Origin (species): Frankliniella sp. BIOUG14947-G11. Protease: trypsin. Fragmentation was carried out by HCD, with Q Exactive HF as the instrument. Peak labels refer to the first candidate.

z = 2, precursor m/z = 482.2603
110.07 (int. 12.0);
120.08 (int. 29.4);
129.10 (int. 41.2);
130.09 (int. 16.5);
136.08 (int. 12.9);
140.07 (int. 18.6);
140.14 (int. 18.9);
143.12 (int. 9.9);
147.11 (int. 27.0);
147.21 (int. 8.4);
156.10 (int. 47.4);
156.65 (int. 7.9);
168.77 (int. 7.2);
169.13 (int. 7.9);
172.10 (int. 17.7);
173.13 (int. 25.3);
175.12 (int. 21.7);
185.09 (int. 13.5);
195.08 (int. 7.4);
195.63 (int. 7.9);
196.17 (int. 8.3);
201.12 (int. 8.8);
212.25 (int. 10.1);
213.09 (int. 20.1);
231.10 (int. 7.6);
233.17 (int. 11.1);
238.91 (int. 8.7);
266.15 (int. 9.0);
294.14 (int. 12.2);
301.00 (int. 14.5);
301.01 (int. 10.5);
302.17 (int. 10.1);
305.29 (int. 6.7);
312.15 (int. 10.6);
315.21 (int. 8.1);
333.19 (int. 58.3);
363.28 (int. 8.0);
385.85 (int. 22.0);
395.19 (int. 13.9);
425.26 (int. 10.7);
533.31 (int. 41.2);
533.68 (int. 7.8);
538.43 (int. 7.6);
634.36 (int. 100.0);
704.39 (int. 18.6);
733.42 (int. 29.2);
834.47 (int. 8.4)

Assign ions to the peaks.
- y1 +K, 147.11
- y2 +W, 333.19
- y3 +K(+72.02), 533.31
- y4 +T, 634.36
- y5 +V, 733.42
- y6 +T, 834.47
- b2 +ET, 231.10
- y1-H2O, 129.10
- y1-NH3, 130.09
- b2-H2O, 213.09
- b3-H2O, 312.15
- a3, 302.17

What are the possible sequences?
ETVTK(+72.02)WK 90%

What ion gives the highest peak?
m/z 634.36 is due to y4, that is, the last 4 residues (TKWK), charge 1+.

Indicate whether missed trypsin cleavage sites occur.
No missed sites.

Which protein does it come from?
NADH dehydrogenase [ubiquinone] 1 alpha subcomplex subunit 6 (LOC113205964, A0A6J1S958, Frankliniella occidentalis), residues 89 to 95; the same sequence is also encoded elsewhere (other genes: 1).

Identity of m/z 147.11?
The signal at m/z 147.11 corresponds to y1, namely the last residue (K), charge 1+.